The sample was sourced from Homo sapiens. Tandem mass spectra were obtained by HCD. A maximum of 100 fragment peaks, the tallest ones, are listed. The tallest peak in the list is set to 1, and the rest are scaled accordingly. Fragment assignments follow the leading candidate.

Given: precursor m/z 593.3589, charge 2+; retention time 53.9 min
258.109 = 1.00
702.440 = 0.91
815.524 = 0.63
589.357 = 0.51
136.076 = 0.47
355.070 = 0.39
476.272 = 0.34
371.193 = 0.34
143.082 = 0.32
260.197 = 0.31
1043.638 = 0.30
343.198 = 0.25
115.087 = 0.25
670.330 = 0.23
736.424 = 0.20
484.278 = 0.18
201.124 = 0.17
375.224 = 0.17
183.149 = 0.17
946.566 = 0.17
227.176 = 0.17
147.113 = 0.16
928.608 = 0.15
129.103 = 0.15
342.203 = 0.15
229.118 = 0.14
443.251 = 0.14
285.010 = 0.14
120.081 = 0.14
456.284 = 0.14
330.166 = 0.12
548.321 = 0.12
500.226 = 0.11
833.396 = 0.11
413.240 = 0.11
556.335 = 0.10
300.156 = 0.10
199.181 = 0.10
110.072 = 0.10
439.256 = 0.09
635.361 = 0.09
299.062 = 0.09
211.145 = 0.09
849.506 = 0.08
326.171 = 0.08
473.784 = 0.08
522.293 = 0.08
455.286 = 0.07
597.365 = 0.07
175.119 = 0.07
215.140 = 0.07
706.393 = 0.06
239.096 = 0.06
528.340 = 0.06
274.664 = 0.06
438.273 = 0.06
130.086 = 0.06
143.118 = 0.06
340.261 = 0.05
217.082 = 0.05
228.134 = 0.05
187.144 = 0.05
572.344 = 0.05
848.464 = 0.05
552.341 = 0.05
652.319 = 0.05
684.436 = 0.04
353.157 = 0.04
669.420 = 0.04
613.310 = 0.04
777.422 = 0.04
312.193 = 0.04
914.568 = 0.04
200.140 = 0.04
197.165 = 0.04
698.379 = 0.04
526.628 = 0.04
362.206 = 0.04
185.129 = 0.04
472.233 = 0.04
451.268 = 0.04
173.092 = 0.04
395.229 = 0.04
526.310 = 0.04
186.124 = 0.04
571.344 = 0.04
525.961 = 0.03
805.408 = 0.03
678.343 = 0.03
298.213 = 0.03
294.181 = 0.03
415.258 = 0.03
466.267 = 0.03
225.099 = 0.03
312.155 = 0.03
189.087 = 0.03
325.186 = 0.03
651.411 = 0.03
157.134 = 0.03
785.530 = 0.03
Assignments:
a2: 115.087
y1-18: 129.103
y1-17: 130.086
b2: 143.082
y1: 147.113
int LT-28: 187.144
int TD-28: 189.087
int LL-28: 199.181
int DL-28: 201.124
int LT: 215.140
int TD: 217.082
int LL: 227.176
int DL: 229.118
b3: 258.109
y2: 260.197
int ADL: 300.156
int LTD-18: 312.155
int LTD: 330.166
int LLL: 340.261
int DLL: 342.203
a4: 343.198
b4: 371.193
y3: 375.224
int ADLL: 413.240
int LLTD: 443.251
int DLLL: 455.286
a5: 456.284
b5-18: 466.267
y4: 476.272
b5: 484.278
y5-18: 571.344
y5: 589.357
b6: 597.365
y6-18: 684.436
y6: 702.440
y7: 815.524
y8: 928.608
y9: 1043.638
Candidates:
1) AADLLLLTDLK (99%)
Mods: none
Chemical formula: C54H96N12O17
Calculated monoisotopic mass: 1184.7016 Da
Protein's organism: Homo sapiens
Measured neutral mass: 1184.703 Da